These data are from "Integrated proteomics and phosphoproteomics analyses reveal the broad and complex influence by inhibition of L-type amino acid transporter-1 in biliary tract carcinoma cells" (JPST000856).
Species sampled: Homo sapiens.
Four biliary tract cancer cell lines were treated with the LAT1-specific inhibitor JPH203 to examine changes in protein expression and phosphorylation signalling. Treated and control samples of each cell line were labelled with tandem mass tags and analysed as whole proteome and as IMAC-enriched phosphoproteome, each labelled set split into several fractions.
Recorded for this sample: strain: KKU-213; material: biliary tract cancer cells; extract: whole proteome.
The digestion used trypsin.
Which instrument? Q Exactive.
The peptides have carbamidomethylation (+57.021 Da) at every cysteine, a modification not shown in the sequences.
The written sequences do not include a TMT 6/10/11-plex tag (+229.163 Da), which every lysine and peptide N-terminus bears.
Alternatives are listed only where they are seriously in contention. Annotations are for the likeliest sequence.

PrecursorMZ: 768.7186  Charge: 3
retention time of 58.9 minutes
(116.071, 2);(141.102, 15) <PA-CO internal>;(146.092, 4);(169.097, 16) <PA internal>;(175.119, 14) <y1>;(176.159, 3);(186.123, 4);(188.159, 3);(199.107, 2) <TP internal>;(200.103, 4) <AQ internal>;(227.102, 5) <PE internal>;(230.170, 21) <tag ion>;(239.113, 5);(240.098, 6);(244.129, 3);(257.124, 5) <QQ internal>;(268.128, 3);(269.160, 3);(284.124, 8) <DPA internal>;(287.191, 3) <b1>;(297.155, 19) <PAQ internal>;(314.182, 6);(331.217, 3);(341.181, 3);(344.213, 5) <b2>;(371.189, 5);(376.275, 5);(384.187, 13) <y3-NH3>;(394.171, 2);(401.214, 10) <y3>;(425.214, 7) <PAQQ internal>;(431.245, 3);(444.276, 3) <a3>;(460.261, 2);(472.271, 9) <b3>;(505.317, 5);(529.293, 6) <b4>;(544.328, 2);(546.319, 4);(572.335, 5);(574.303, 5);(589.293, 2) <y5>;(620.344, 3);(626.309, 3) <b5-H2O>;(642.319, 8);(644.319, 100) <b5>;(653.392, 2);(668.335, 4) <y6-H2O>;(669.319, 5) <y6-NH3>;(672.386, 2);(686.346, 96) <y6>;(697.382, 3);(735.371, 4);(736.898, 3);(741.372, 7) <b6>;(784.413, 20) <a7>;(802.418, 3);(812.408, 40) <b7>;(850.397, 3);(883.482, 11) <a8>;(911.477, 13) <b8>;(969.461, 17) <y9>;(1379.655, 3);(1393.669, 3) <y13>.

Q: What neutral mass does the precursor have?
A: It is 2303.134 Da, since (m/z − 1.00728) × 3 gives that value.

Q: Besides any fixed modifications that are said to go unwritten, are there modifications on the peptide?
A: No, none to report.

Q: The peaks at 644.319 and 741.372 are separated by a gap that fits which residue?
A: gap=97.053; residue=proline (P); residue mass=97.053

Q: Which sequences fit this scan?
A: GGQGDPAVPAQQPADPSTPER (confidence 0.99)

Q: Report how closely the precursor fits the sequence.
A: Computed m/z 768.7188, giving -0.2 ppm error.